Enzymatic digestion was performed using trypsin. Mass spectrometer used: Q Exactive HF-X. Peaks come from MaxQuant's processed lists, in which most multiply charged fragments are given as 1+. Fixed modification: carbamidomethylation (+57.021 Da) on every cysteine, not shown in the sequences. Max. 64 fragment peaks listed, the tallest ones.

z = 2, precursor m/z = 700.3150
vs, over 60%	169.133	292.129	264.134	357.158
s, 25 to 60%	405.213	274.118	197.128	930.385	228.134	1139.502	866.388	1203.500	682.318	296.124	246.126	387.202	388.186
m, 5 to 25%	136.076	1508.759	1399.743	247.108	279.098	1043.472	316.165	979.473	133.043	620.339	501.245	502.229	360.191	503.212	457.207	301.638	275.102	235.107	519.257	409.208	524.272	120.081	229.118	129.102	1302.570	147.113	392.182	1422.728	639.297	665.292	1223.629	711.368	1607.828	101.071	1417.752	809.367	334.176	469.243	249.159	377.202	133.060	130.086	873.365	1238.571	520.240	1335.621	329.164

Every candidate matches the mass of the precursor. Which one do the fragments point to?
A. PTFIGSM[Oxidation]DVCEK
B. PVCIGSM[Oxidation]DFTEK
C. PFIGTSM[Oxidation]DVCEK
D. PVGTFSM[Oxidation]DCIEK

Candidate B: PVCIGSM[Oxidation]DFTEK.

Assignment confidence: 0.99
Fragment assignments:
mz,ion
147.113,y1
377.202,y3
524.272,y4
639.297,y5
873.365,y7
930.385,y8
1043.472,y9
1203.500,y10
1302.570,y11
197.128,b2
357.158,b3
129.102,y1-H2O
130.086,y1-NH3
809.367,y7-CH4SO
866.388,y8-CH4SO
979.473,y9-CH4SO
1139.502,y10-CH4SO
1238.571,y11-CH4SO
169.133,a2
329.164,a3
120.081,immonium F
133.043,immonium C(cam)